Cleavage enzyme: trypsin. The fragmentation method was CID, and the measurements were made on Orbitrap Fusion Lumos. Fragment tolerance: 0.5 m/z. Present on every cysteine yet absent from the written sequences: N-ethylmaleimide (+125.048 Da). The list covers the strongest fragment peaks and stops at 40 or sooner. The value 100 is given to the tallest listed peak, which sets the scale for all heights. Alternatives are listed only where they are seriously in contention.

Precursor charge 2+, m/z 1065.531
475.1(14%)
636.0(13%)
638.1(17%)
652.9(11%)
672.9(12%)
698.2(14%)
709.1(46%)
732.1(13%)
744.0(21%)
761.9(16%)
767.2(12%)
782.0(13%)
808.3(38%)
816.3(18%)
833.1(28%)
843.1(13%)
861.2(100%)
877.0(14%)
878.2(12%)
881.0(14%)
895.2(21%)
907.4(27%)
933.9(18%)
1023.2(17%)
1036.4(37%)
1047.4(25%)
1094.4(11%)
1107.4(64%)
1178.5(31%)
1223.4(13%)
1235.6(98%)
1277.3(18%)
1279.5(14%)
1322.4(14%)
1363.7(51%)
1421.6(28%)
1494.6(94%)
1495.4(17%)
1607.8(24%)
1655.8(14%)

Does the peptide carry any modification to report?
No, none to report.

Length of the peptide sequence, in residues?
It has 21 residues.

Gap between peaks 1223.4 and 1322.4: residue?
With a residue mass of 99.1, valine (V) matches the gap of 99.0.

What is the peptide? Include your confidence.
YGSSQIMQGAAEVVAYGTAVK [99%]

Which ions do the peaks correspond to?
475.1 (y(5)); 638.1 (y(6)); 709.1 (y(7)); 808.3 (y(8)); 907.4 (y(9)); 1036.4 (y(10)); 1107.4 (y(11)); 1178.5 (y(12)); 1235.6 (y(13)); 1363.7 (y(14)); 1494.6 (y(15)); 1607.8 (y(16)); 767.2 (b(7)); 895.2 (b(8)); 1023.2 (b(10)); 1094.4 (b(11)); 1223.4 (b(12)); 1322.4 (b(13)); 1421.6 (b(14)); 1495.4 (y(15) M+1)